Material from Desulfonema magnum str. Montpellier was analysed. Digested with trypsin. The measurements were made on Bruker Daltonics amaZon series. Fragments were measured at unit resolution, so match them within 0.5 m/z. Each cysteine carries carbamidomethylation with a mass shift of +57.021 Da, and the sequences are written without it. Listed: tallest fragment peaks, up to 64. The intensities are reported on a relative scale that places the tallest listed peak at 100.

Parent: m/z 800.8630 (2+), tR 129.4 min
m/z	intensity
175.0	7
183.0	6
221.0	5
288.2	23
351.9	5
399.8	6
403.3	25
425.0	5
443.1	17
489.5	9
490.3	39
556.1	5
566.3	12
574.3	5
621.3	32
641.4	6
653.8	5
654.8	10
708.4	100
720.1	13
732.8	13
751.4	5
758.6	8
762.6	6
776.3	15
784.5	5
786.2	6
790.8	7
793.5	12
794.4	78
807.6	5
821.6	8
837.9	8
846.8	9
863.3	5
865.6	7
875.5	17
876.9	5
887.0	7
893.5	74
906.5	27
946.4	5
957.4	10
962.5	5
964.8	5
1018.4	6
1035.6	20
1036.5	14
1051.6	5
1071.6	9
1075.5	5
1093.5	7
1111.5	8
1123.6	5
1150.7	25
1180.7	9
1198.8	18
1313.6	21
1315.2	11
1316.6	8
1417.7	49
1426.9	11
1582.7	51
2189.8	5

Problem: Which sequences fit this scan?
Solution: YGMVDEVVSMSDIR
Confidence: firm

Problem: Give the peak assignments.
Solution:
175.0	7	unassigned
183.0	6	unassigned
221.0	5	b2
288.2	23	y2
351.9	5	unassigned
399.8	6	unassigned
403.3	25	y3
425.0	5	unassigned
443.1	17	unassigned
489.5	9	unassigned
490.3	39	y4
556.1	5	unassigned
566.3	12	b5
574.3	5	unassigned
621.3	32	y5
641.4	6	unassigned
653.8	5	unassigned
654.8	10	unassigned
708.4	100	y6
720.1	13	unassigned
732.8	13	unassigned
751.4	5	unassigned
758.6	8	unassigned
762.6	6	unassigned
776.3	15	b7-H2O
784.5	5	unassigned
786.2	6	unassigned
790.8	7	unassigned
793.5	12	unassigned
794.4	78	b7
807.6	5	y7
821.6	8	unassigned
837.9	8	unassigned
846.8	9	unassigned
863.3	5	unassigned
865.6	7	a8
875.5	17	b8-H2O
876.9	5	unassigned
887.0	7	unassigned
893.5	74	b8
906.5	27	y8
946.4	5	unassigned
957.4	10	unassigned
962.5	5	b9-H2O
964.8	5	unassigned
1018.4	6	y9-NH3
1035.6	20	y9
1036.5	14	y9 13C
1051.6	5	unassigned
1071.6	9	unassigned
1075.5	5	unassigned
1093.5	7	b10-H2O
1111.5	8	b10
1123.6	5	unassigned
1150.7	25	y10
1180.7	9	b11-H2O
1198.8	18	unassigned
1313.6	21	b12
1315.2	11	unassigned
1316.6	8	unassigned
1417.7	49	unassigned
1426.9	11	b13
1582.7	51	unassigned
2189.8	5	unassigned